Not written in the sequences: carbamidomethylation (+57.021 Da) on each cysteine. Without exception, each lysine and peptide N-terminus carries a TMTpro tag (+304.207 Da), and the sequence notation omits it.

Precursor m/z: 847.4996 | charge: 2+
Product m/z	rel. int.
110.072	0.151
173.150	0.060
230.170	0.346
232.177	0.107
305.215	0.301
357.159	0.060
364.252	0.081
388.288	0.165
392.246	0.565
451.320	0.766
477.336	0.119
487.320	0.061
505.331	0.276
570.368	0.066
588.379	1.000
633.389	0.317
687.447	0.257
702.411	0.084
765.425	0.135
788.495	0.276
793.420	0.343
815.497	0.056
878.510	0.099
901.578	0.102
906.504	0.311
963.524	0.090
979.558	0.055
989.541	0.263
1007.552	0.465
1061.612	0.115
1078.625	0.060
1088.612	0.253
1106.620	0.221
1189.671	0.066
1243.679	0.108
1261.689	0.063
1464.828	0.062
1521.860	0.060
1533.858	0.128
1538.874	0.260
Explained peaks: y1+ (451.320); y2+ (588.379); y3+ (687.447); y4+ (788.495); y5+ (901.578); y6+ (1061.612); y7+ (1189.671); b1+ (392.246); b2+ (505.331); b3+ (633.389); b4+ (793.420); b5+ (906.504); b6+ (1007.552); b7+ (1106.620); b8+ (1243.679); y2-H2O+ (570.368); b2-H2O+ (487.320); b6-H2O+ (989.541); b7-H2O+ (1088.612); a1+ (364.252); a2+ (477.336); a4+ (765.425); a5+ (878.510); a6+ (979.558); a7+ (1078.625); H immonium (110.072); tag ion (305.215)
Possible identities:
1) SIQCLTVHK (confident, 99%)
Calculated mass: 1692.9842 Da
Explained intensity: 82%
Cleavages seen: 8 of 8
Protein: WD repeat-containing protein 1 (WDR1, O75083)
Protein positions: 322-330
Species: Homo sapiens
Neutral mass: 1692.985 Da
Order taken from the database: none

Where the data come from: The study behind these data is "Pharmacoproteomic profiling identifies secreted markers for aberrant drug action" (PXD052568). The biological material was derived from Homo sapiens. Secretome or cell samples prepared by SP3 with trypsin/LysC digestion, TMT or TMTpro labelling, and high-pH reversed-phase fractionation. Nano-LC C18 (50 cm) separation, data-dependent HCD on Q Exactive or Orbitrap Fusion Lumos. Recorded for this sample: strain: HepaRG. Protease for the digest: trypsin.